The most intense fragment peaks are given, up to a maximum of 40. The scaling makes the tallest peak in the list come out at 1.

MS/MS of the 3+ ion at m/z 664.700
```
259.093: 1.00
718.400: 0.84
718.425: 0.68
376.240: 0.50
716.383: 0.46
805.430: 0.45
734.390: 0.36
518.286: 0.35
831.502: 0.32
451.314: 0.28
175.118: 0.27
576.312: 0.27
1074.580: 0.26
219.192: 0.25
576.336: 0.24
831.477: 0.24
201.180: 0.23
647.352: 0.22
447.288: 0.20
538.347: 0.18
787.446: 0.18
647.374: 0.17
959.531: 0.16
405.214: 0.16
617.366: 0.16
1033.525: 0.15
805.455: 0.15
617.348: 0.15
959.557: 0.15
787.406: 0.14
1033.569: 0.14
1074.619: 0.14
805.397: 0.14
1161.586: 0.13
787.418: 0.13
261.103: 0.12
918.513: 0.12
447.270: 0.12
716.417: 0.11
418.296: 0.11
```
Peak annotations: y1 +R = 175.118, y3 +TE = 405.214, y4 +L = 518.286, y5 +V = 617.366, y6 +T = 718.400, y7 +I = 831.502, y8 +Q = 959.557, y9 +D = 1074.580, b2 +(itraq8)-AA = 447.288, b3 +E = 576.336, b4 +A = 647.374, b5 +S = 734.390, b6 +A = 805.430, b7 +L = 918.513, b9 +DQ = 1161.586, b5-H2O = 716.383, b6-H2O = 787.418
Matches: {"(itraq8)-AAEASALDQITVLTER": 0.99}
Formula: C78[13C]7H146N23[15N]O30
Calculated monoisotopic mass: 1991.0842 Da
Bonds covered: 13 of 15
Observed mass: 1991.078 Da
Order taken from the database: A1-A2, T14-E15

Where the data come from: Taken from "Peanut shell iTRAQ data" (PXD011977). The sample material stems from Arachis hypogaea. Experimental condition: run type: fraction series; material: shell; extract: high-pH reversed-phase peptide fraction; itraq channels: mixed treatment conditions. For digestion, trypsin was used. What were the spectra measured on? TripleTOF 5600.